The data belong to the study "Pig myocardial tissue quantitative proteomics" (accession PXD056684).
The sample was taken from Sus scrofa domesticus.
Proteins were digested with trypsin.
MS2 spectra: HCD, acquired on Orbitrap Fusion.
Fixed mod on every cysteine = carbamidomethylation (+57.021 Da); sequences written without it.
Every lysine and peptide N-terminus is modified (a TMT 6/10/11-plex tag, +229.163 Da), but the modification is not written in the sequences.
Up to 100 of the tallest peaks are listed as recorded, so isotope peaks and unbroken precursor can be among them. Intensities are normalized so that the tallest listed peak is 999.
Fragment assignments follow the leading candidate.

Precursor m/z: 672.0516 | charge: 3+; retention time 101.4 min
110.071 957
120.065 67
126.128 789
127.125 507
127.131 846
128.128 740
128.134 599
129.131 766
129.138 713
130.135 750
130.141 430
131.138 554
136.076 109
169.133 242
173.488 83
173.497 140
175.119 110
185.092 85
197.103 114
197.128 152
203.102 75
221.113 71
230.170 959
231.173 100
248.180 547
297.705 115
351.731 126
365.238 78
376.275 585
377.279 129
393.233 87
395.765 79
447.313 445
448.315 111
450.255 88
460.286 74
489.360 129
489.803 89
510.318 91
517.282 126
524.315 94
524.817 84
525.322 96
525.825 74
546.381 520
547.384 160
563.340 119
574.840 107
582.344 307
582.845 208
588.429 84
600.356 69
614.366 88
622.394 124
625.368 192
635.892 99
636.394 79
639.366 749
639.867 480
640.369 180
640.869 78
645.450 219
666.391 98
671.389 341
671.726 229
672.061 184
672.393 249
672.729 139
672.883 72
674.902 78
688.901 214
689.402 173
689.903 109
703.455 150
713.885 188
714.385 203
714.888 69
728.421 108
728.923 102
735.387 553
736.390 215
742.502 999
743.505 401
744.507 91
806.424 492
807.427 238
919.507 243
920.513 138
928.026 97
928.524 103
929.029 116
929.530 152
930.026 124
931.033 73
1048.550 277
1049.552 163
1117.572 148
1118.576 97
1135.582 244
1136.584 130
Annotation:
y1+ 376.275
y2+ 447.313
y3+ 546.381
y4+ 645.450
y5+ 742.502
b1+ 393.233
b2+ 450.255
b3+ 563.340
b5+ 735.387
b6+ 806.424
b7+ 919.507
b8+ 1048.550
b9+ 1135.582
b9-H2O+ 1117.572
a1+ 365.238
internal PV-CO 169.133
internal PV 197.128
imm(H) 110.071
imm(Y) 136.076
cleaved tag 230.170
reporter ion 126.128
reporter ion 127.125
reporter ion 127.131
reporter ion 128.128
reporter ion 128.134
reporter ion 129.131
reporter ion 129.138
reporter ion 130.135
reporter ion 130.141
reporter ion 131.138
cleaved tag isotope 231.173
y1+ isotope 377.279
y2+ isotope 448.315
y3+ isotope 547.384
b5+ isotope 736.390
y5+ isotope 743.505
y5+ 2nd isotope 744.507
b6+ isotope 807.427
b7+ isotope 920.513
b8+ isotope 1049.552
b9-H2O+ isotope 1118.576
b9+ isotope 1136.584
Call: YGIGDALESHPVVAK
Probability: 0.99
Modifications: only the fixed ones; Formula: C86[13C]8H150N20[15N]2O26; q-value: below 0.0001